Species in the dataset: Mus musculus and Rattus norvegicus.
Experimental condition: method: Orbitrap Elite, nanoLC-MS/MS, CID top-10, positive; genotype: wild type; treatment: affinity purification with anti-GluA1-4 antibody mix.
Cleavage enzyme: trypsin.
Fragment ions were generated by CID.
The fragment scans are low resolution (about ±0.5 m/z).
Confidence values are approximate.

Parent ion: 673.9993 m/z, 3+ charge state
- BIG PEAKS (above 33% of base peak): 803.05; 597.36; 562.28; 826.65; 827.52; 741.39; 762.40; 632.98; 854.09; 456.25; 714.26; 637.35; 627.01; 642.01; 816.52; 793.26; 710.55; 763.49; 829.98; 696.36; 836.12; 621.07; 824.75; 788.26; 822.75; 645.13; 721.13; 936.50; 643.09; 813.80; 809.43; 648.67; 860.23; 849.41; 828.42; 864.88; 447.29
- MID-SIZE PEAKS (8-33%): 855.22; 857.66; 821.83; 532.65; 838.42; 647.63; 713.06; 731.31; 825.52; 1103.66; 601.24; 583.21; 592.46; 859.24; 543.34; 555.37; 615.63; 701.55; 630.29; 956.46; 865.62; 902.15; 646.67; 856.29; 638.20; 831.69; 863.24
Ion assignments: 447.29 y5 | 532.65 y10++ | 562.28 y6 | 583.21 b5-H2O | 597.36 y11++ | 601.24 b5 | 630.29 b10++ | 701.55 y13-H2O++ | 710.55 y13++ | 714.26 b6 | 762.40 y8 | 902.15 b16++ | 936.50 y9 | 956.46 b8
Peptide: ELETQLLEQC(+71.04)TVDTGAAK
Conf.: 75%
Other candidates: none close
Observed mass: 2018.976 Da